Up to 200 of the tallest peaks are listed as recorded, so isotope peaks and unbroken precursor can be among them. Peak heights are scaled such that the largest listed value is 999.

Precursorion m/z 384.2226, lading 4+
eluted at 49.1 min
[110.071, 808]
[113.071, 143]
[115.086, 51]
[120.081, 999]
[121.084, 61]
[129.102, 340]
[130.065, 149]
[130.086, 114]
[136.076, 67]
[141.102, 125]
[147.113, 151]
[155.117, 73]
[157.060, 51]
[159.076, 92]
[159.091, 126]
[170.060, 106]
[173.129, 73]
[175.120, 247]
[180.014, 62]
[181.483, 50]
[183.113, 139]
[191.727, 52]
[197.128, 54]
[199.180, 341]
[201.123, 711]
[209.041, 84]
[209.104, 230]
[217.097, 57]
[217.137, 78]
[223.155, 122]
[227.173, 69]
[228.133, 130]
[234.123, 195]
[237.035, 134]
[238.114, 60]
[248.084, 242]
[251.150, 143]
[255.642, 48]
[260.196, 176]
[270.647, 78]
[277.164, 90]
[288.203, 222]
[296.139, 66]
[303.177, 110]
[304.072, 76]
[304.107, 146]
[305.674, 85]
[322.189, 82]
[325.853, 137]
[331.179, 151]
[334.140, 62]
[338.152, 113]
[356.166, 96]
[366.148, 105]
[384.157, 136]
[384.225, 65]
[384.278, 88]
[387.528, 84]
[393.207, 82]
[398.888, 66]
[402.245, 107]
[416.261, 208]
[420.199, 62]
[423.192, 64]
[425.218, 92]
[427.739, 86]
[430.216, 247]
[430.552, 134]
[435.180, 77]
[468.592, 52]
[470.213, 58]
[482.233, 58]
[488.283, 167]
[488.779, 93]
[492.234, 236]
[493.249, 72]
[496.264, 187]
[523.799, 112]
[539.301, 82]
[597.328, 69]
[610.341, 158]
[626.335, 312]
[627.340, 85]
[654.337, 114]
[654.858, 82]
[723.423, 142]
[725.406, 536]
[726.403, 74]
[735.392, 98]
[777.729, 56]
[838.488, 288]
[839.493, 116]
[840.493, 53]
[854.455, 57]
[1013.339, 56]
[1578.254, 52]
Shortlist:
1. LLNFAHIVSHNLR: highly likely
2. LINFAHIVSHNLR: less likely
Modified residues: none
Elemental formula: C70H112N22O17
Theoretical neutral mass: 1532.8576 Da
Precursor mass error: +2.4 ppm
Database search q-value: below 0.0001
Observed mass: 1532.861 Da
Order not shown by the fragments: none
Fragment annotation (top candidate): {"110.07": "imm(H)", "120.08": "imm(F)", "121.08": "imm(F)+i", "175.12": "y1", "199.18": "a2", "227.17": "b2", "288.20": "y2", "322.19": "AHI internal", "325.85": "y8(3+)", "402.25": "y3", "470.21": "NFAH internal", "488.28": "b4", "523.80": "y9(2+)", "539.30": "y4", "597.33": "y10(2+)", "626.34": "y5", "627.34": "y5+i", "654.34": "y11(2+)", "725.41": "y6", "838.49": "y7", "839.49": "y7+i", "840.49": "y7+2i"}

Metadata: Organism(s): Maribacter sp. MAR_2009_72. The sample: strain: MAR_2009_72 (DSM 29384); material: cells; medium: HaHa_100V with 0.3 g/L casamino acids; treatment: galactose; dose: 2 g/L; time: harvest at OD600 0.25. Proteolysis: trypsin. Instrument and fragmentation method: Q Exactive HF, HCD.